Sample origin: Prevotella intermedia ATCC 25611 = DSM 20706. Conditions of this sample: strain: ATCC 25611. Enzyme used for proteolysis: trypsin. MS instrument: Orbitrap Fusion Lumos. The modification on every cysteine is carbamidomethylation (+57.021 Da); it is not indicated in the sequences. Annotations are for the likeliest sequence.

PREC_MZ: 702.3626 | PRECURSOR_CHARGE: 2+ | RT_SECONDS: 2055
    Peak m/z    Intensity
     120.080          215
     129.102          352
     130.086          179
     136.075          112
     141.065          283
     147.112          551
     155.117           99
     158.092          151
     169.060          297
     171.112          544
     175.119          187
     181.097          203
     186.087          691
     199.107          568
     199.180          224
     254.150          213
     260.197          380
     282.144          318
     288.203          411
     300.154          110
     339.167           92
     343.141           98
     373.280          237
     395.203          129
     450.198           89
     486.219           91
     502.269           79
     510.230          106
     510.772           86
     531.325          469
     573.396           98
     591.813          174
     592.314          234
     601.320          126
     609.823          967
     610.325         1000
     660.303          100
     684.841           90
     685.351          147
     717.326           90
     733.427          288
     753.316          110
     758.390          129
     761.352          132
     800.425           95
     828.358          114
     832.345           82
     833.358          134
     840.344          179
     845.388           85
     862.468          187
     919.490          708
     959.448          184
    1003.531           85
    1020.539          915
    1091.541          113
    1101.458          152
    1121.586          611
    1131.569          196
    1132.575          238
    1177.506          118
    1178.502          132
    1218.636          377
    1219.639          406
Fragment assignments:
- 147.11: y1
- 260.20: y2
- 373.28: y3
- 573.40: y5
- 733.43: y6
- 862.47: y7
- 919.49: y8
- 1020.54: y9
- 510.77: y9(2+)
- 1121.59: y10
- 1218.64: y11
- 609.82: y11(2+)
- 186.09: b2
- 129.10: y1-H2O
- 130.09: y1-NH3
- 169.06: b2-NH3
- 158.09: a2
- 171.11: int. PT-CO
- 181.10: int. PT-H2O
- 199.11: int. PT
- 282.14: int. PTT-H2O
- 300.15: int. PTT
- 486.22: int. PTTGE
- 610.33: y11(2+) iso1
- 1219.64: y11 iso1
Ranked matches: {"ANPTTGECSLLIK": "99%"}
Modified residues: only the fixed ones
Elemental formula: C59H102N16O21S
Precursor mass error: -1.4 ppm
Intensity explained: 63%
Bonds covered: 10 of 12
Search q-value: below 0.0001
Precursor neutral mass: 1402.711 Da